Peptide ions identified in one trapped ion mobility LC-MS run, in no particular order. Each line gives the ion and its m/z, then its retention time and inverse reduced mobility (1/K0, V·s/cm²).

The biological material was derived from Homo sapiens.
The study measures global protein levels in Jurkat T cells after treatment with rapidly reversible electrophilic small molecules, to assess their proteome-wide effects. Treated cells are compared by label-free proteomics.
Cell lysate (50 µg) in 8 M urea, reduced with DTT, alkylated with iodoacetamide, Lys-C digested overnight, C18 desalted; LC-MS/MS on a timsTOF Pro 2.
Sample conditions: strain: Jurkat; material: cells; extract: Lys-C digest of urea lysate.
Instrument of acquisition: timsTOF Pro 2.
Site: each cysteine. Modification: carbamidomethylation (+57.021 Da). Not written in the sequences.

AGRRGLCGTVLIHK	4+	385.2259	19.1	0.721
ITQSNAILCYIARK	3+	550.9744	33.6	0.836
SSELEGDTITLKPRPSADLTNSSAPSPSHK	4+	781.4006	26.3	1.035
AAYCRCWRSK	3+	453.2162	15.6	0.717
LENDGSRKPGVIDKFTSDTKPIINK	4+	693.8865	26.1	0.973
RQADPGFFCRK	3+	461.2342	20.3	0.801
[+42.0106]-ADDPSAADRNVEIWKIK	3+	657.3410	32.5	0.917
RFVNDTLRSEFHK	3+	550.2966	22.6	0.839
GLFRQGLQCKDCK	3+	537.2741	19.8	0.841
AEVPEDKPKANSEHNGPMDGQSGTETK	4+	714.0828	15.8	0.923
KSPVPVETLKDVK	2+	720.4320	23.1	0.995
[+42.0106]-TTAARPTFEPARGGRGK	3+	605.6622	19.0	0.877
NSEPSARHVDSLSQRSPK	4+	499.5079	15.1	0.801
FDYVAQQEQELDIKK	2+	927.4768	29.4	1.137
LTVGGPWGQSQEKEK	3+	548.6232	25.6	0.825
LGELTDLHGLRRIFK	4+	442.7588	32.9	0.742